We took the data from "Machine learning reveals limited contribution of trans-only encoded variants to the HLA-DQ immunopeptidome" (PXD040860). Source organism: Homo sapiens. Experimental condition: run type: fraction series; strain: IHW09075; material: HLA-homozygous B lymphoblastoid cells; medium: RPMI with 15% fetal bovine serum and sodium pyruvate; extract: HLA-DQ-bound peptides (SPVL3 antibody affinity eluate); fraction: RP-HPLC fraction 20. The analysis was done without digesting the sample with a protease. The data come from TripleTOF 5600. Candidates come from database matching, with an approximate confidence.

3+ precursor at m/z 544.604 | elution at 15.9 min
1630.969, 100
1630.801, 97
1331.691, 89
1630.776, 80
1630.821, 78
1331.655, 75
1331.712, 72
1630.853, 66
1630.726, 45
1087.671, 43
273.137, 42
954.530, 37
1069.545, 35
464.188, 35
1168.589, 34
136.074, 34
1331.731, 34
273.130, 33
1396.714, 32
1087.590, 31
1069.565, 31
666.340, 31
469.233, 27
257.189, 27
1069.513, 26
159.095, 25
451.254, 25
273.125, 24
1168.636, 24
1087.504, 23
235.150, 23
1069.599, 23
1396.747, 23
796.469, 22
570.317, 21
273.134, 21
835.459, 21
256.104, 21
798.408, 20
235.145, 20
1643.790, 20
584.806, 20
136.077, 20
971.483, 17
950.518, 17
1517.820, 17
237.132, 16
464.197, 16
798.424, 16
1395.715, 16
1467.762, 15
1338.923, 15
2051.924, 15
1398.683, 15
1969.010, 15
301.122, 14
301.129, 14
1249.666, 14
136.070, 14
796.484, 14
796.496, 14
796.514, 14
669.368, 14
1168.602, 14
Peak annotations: 136.077 [immonium Y] | 159.095 [immonium W] | 273.134 [a2] | 301.129 [b2] | 464.197 [b3] | 469.233 [y9-NH3++] | 570.317 [y5] | 584.806 [y11++] | 666.340 [y12++] | 669.368 [y6] | 798.408 [y7] | 954.530 [y9] | 1069.513 [y10] | 1168.602 [y11] | 1331.655 [y12]
Assignment: NWYVDGVEVHNAKT
Confidence: confident
Lower-ranked matches: none
Mods: none
Calculated mass: 1630.7740 Da
Backbone bonds with an ion: 7 of 13
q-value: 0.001
Neutral mass: 1630.790 Da
Stretches of unproven order: N1-W2, G6-V7, H10-T14